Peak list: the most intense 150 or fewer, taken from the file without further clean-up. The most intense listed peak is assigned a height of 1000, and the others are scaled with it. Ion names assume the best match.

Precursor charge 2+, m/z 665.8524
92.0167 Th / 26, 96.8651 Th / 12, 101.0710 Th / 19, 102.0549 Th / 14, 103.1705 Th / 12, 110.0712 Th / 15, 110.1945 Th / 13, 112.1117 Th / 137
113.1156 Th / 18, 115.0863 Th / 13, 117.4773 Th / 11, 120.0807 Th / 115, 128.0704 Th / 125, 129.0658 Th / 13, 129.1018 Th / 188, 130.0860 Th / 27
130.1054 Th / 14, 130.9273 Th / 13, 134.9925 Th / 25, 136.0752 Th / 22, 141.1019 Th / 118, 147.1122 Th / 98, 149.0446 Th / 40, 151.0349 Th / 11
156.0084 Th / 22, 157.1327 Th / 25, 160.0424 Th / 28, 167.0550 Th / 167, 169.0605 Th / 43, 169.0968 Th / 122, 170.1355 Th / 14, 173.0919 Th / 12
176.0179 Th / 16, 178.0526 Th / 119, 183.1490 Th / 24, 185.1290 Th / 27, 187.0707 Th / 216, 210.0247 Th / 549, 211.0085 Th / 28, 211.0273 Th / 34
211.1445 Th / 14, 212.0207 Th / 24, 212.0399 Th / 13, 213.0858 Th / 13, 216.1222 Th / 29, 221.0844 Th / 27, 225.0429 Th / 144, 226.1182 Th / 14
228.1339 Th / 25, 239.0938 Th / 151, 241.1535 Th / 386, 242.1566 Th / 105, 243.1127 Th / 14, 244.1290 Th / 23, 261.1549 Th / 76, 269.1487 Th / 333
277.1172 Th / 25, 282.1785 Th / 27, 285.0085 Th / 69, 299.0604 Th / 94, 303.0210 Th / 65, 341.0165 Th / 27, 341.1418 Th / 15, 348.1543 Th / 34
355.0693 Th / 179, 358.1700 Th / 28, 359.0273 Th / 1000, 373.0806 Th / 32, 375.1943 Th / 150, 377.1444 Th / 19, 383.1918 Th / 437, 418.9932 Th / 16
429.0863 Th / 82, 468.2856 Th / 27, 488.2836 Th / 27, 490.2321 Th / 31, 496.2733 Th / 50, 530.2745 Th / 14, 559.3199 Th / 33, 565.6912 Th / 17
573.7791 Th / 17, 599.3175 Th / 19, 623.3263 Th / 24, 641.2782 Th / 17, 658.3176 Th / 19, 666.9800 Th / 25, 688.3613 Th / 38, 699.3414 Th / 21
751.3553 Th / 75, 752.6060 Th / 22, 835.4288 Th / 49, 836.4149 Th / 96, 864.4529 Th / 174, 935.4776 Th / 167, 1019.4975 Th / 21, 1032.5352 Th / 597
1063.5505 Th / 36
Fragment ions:
147.1122 → y1 +K
261.1549 → y2 +N
375.1943 → y3 +N
488.2836 → y4 +L
559.3199 → y5 +A
688.3613 → y6 +E
835.4288 → y7 +F
269.1487 → b2 +[+26.0157]-LE
383.1918 → b3 +N
496.2733 → b4 +L
129.1018 → y1-18
130.0860 → y1-17
244.1290 → y2-17
358.1700 → y3-17
112.1117 → a1
241.1535 → a2
348.1543 → internal FEA
102.0549 → imm. E
120.0807 → imm. F
113.1156 → a1 13C
130.1054 → y1-18 13C
242.1566 → a2 13C
Interpretation: [+26.0157]-LENLFEALNNK, probability 90%
Theoretical neutral mass: 1329.6929 Da; Intensity explained: 30%; From protein: Caspase-14 (CASP14, P31944); Order taken from the database: L1-E2

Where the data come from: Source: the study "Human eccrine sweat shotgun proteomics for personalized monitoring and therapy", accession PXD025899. The sample was sourced from Homo sapiens. Sample conditions: material: eccrine sweat; clinical group: healthy. Protease: trypsin. The data come from Q Exactive Plus. Fragment peaks have been charge-reduced to 1+ wherever their charge could be determined.